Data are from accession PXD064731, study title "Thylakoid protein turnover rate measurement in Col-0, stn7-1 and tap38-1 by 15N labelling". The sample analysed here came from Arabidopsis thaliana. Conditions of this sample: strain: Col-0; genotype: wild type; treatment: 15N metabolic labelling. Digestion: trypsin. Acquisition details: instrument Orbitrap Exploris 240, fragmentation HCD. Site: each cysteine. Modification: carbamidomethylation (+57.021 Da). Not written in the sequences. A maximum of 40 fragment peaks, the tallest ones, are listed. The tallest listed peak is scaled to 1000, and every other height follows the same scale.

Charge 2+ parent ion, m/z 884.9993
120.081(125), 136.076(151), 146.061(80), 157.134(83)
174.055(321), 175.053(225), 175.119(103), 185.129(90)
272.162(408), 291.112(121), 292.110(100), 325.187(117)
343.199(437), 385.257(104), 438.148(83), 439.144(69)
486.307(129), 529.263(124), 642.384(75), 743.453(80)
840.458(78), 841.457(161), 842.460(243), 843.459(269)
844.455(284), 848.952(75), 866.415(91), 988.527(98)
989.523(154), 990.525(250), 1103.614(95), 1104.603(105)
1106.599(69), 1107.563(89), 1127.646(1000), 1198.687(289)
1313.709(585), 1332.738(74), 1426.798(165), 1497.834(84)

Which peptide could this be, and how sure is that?
1. SAIAIDAPSSLTGVTPIR: 99%

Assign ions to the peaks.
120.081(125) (?), 136.076(151) (?), 146.061(80) (?), 157.134(83) (int(AI-CO))
174.055(321) (?), 175.053(225) (?), 175.119(103) (y1+), 185.129(90) (int(AI))
272.162(408) (b3+), 291.112(121) (?), 292.110(100) (?), 325.187(117) (b4-H2O+)
343.199(437) (b4+), 385.257(104) (y3+), 438.148(83) (?), 439.144(69) (?)
486.307(129) (y4+), 529.263(124) (?), 642.384(75) (?), 743.453(80) (?)
840.458(78) (?), 841.457(161) (?), 842.460(243) (?), 843.459(269) (?)
844.455(284) (?), 848.952(75) (?), 866.415(91) (?), 988.527(98) (?)
989.523(154) (?), 990.525(250) (?), 1103.614(95) (?), 1104.603(105) (?)
1106.599(69) (?), 1107.563(89) (?), 1127.646(1000) (y11+), 1198.687(289) (y12+)
1313.709(585) (y13+), 1332.738(74) (?), 1426.798(165) (y14+), 1497.834(84) (y15+)

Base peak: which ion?
Peak m/z 1127.646 -> y11+: the last 11 residues (PSSLTGVTPIR), charge 1+.

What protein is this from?
Protein phosphatase 2C 57 (PPH1, P49599), residues 42 to 59 (shared; other genes: 4).